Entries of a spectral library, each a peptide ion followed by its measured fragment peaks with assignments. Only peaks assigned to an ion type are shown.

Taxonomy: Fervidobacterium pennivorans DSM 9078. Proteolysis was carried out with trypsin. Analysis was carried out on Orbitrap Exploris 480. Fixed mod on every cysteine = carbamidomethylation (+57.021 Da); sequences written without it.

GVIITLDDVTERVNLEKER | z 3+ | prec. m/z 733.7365
908.974  100 = y15^2
965.515  60 = y16^2
129.102  42 = a2
270.181  33 = b3
858.449  32 = y14^2
801.907  24 = y13^2
744.394  18 = y12^2
1022.059  16 = y17^2
199.180  15 = int II-CO
686.880  15 = y11^2
175.119  13 = y1
157.097  12 = b2
900.459  8 = y15-NH3^2
957.002  7 = y16-NH3^2
227.175  7 = int II
215.139  5 = int IT
187.144  5 = int IT-CO
201.123  4 = int VT
432.256  4 = y3
956.514  4 = y16-H2O^2
637.350  4 = y10^2
522.304  3 = y8^2
899.968  3 = y15-H2O^2
353.218  3 = int LEK-H2O
793.393  3 = y13-NH3^2
484.314  3 = b5
383.264  3 = b4
228.134  2 = int NL
371.229  2 = int LEK
849.937  2 = y14-NH3^2
466.303  2 = b5-H2O
200.138  2 = int NL-CO
1256.658  2 = y10-NH3
242.184  2 = a3
197.128  2 = int IT-H2O
1013.536  2 = y17-NH3^2
Confidence in the match: high

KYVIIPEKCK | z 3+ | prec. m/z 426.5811
129.102  100 = y1-H2O
661.334  44 = y5
147.113  27 = y1
504.319  26 = b4
136.076  23 = imm Y
331.170  20 = y5^2
130.086  17 = y1-NH3
307.143  16 = y2
564.281  11 = y4
435.238  10 = y3
547.258  8 = y4-NH3
476.325  6 = a4
487.291  4 = b4-NH3
289.133  4 = y2-H2O
Confidence in the match: high